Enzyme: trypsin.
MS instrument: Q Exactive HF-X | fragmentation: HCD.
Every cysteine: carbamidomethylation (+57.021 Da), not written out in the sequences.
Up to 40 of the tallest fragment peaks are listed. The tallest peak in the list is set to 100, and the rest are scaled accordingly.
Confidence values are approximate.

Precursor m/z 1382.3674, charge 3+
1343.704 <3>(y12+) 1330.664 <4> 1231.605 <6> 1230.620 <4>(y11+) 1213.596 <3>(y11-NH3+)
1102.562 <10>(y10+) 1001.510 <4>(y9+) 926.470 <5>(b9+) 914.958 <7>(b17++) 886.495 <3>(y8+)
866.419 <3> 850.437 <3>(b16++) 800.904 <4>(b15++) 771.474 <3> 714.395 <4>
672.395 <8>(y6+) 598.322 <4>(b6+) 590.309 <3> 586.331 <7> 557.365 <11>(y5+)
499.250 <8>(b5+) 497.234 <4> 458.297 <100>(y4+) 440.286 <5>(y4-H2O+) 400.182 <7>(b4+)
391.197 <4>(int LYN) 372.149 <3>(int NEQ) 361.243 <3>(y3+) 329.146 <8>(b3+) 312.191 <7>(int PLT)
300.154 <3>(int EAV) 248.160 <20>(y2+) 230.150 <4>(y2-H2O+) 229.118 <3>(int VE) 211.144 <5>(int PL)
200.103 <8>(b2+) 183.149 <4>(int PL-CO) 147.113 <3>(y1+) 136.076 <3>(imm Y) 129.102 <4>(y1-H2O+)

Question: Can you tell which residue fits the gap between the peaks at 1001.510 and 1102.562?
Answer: Spacing 101.052 -> threonine (T), residue mass 101.048.

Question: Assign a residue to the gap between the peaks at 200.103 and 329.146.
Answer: The observed gap, 129.043, agrees with the residue mass of glutamate (E), 129.043.

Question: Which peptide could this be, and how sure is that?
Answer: AQEAVVN[Deamidated]GRPFSETLVEVLYNINEQLQTDDVDVPLTK [95%]

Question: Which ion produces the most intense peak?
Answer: Assignment for m/z 458.297: y4+, i.e. the last 4 residues (PLTK), charge 1+.

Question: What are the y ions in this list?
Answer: y1, y2, y3, y4, y5, y6, y8, y9, y10, y11 and y12.